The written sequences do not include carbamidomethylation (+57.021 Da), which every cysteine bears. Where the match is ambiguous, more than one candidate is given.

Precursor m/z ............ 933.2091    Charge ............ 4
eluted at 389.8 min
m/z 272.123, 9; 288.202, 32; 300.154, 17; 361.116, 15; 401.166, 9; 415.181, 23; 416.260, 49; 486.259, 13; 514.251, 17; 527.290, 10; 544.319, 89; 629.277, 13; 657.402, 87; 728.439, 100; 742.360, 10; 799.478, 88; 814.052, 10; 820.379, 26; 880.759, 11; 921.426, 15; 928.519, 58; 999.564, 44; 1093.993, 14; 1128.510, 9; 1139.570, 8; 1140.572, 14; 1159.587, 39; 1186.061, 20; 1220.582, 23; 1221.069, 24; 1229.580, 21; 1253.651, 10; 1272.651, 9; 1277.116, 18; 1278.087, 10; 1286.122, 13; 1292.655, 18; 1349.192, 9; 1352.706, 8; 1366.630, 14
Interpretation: LADDVDLEQIGNETHGHVGADLASLCAEAALQQIR
How sure: high, 99%
Modifications: only the fixed ones | Chemical formula: C156H253N47O57S | Calculated mass: 3728.8064 Da | Bonds covered: 17 of 34 | Source protein: vesicle-fusing ATPase (TRIADDRAFT_58897, B3S3Z3) | Location: 392-426 | Stretches of unproven order: L1-D3, E8-D21, L22-A23, I34-R35
Marked peaks: y2+ 288.20 | y3+ 416.26 | y4+ 544.32 | y5+ 657.40 | y6+ 728.44 | y7+ 799.48 | y8+ 928.52 | y9+ 999.56 | y10+ 1159.59 | b3+ 300.15 | b4+ 415.18 | b5+ 514.25 | b6+ 629.28 | b7+ 742.36 | b21++ 1093.99 | b23++ 1186.06 | b24++ 1229.58 | b25++ 1286.12 | y4-NH3+ 527.29 | b24-H2O++ 1220.58 | b24-NH3++ 1221.07 | b25-H2O++ 1277.12 | AEA internal 272.12 | CAE internal 361.12 | ADDV internal 401.17

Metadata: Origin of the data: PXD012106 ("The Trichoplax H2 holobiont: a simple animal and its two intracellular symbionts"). Sample: Trichoplax sp. H2. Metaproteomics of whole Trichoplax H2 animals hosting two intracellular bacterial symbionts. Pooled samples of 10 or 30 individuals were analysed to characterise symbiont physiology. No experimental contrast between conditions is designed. The sample: material: whole animals. The protease used was trypsin. The instrument in this experiment was Q Exactive; ions were fragmented by HCD.